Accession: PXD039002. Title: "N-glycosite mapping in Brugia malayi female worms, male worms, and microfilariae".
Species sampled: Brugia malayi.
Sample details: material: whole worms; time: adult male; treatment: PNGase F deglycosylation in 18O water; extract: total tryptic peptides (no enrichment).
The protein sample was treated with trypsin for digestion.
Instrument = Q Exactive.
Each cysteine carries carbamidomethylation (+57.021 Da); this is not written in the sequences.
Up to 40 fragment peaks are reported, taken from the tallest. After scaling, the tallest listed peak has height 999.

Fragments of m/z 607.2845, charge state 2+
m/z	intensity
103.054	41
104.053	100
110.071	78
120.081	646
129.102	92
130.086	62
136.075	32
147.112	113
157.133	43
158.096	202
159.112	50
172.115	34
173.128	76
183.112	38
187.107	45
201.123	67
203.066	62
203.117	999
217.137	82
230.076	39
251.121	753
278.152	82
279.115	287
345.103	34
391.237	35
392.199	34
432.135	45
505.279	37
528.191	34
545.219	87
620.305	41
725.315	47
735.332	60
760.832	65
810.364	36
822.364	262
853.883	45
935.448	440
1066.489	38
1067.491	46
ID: FMLSDDNLMK, probability 99%
PTMs: none
Formula: C52H84N12O17S2
Calculated monoisotopic mass: 1212.5519 Da
Intensity explained: 65%
Protein: Phosphotransferase (bma-hxk-1.3, A0A0J9XXK8)
Protein positions: 30-39
Protein's organism: Brugia malayi
Observed mass: 1212.554 Da
Order not shown by the fragments: none
Matched peaks:
103.054	41	unknown
104.053	100	imm. M
110.071	78	unknown
120.081	646	imm. F
129.102	92	y1-H2O
130.086	62	y1-NH3
136.075	32	unknown
147.112	113	y1
157.133	43	unknown
158.096	202	unknown
159.112	50	unknown
172.115	34	unknown
173.128	76	internal LS-CO
183.112	38	internal LS-H2O
187.107	45	unknown
201.123	67	internal LS
203.066	62	internal SD
203.117	999	unknown
217.137	82	unknown
230.076	39	internal DN
251.121	753	a2
278.152	82	y2
279.115	287	b2
345.103	34	internal DDN
391.237	35	y3
392.199	34	b3
432.135	45	internal SDDN
505.279	37	y4
528.191	34	unknown
545.219	87	unknown
620.305	41	y5
725.315	47	unknown
735.332	60	y6
760.832	65	unknown
810.364	36	unknown
822.364	262	y7
853.883	45	unknown
935.448	440	y8
1066.489	38	y9
1067.491	46	y9 iso1